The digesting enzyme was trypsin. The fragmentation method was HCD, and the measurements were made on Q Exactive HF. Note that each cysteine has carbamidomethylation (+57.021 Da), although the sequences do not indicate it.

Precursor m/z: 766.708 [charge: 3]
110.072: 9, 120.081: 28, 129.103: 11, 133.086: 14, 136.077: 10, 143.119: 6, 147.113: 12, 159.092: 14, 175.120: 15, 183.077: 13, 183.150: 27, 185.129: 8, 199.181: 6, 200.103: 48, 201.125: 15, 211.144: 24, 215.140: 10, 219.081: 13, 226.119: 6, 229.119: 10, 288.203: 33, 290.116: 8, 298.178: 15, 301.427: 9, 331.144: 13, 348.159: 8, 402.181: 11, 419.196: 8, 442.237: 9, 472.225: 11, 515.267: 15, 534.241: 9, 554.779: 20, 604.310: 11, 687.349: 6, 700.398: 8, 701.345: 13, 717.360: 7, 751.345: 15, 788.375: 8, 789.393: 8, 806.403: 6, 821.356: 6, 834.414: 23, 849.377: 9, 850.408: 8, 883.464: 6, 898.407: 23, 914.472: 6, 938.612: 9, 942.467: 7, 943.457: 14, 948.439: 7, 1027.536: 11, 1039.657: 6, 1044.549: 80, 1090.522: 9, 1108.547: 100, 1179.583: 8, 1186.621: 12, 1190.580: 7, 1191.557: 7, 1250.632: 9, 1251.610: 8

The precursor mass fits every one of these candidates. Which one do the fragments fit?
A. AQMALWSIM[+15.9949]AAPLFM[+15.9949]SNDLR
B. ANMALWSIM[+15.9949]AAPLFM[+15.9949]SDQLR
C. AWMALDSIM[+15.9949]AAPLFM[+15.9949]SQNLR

The peptide is AQMALWSIM[+15.9949]AAPLFM[+15.9949]SNDLR (A).

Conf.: secure, 99%
Fragment annotation: Imm-F 120.081, Imm-W 159.092, y1 175.120, b2-NH3 183.077, int. PL-CO 183.150, int. AL 185.129, b2 200.103, int. SI 201.125, int. PL 211.144, int. M[+15.9949]A 219.081, int. DL 229.119, y2 288.203, int. M[+15.9949]AA 290.116, b3 331.144, int. SIM[+15.9949] 348.159, b4 402.181, int. SIM[+15.9949]A 419.196, b5 515.267, int. WSIM[+15.9949] 534.241, y9^2+ 554.779, y5 604.310, b6 701.345, y6 751.345, b7 788.375, y7-CH4SO 834.414, b8-H2O 883.464, y7 898.407, y9-CH4SO 1044.549, y9-H2O 1090.522, y9 1108.547, y10 1179.583, y11-CH4SO 1186.621, b11 1190.580, y11 1250.632